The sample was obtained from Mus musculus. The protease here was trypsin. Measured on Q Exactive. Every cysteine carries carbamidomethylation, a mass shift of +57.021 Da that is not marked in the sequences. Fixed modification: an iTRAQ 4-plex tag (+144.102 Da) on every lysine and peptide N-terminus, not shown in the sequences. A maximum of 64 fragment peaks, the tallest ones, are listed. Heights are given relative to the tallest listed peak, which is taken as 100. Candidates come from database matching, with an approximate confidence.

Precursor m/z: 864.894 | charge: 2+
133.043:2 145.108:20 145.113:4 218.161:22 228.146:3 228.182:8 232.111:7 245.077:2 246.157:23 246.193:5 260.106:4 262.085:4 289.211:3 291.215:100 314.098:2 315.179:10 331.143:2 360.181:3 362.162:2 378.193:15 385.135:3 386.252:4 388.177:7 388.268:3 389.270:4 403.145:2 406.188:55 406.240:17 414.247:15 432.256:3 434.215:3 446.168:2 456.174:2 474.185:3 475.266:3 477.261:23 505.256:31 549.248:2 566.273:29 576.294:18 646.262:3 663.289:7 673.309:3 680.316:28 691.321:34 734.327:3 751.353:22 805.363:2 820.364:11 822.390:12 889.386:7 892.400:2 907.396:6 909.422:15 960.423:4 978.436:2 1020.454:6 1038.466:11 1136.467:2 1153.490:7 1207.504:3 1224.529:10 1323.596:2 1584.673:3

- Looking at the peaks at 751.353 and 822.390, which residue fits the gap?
  gap=71.037; residue=alanine (A); residue mass=71.037

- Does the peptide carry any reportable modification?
  No, none to report.

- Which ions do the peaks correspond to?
  291.215 (y1 +K) | 406.240 (y2 +D) | 566.273 (y3 +C) | 680.316 (y4 +N) | 751.353 (y5 +A) | 822.390 (y6 +A) | 909.422 (y7 +S) | 1038.466 (y8 +E) | 1153.490 (y9 +D) | 1224.529 (y10 +A) | 1323.596 (y11 +V) | 246.157 (b1 +T) | 406.188 (b2 +C) | 505.256 (b3 +V) | 576.294 (b4 +A) | 691.321 (b5 +D) | 820.364 (b6 +E) | 907.396 (b7 +S) | 978.436 (b8 +A) | 549.248 (y3-NH3) | 663.289 (y4-NH3) | 734.327 (y5-NH3) | 805.363 (y6-NH3) | 892.400 (y7-NH3) | 1020.454 (y8-H2O) | 1136.467 (y9-NH3) | 1207.504 (y10-NH3) | 388.177 (b2-H2O) | 673.309 (b5-H2O) | 889.386 (b7-H2O) | 960.423 (b8-H2O) | 218.161 (a1) | 378.193 (a2) | 477.261 (a3) | 232.111 (CV-CO internal) | 245.077 (DE internal) | 260.106 (CV internal) | 331.143 (CVA internal) | 403.145 (ADES internal) | 446.168 (CVAD internal) | 133.043 (imm C(cam)) | 145.108 (tag ion)

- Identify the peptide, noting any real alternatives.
  1. TCVADESAANCDK | high

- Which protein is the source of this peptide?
  Albumin (Alb, P07724), residues 76 to 88.

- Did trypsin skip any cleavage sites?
  None.

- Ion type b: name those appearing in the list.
  b1, b2, b3, b4, b5, b6, b7 and b8.

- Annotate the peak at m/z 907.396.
  The ion at m/z 907.396 is b7, corresponding to the first 7 residues (TCVADES), charge 1+.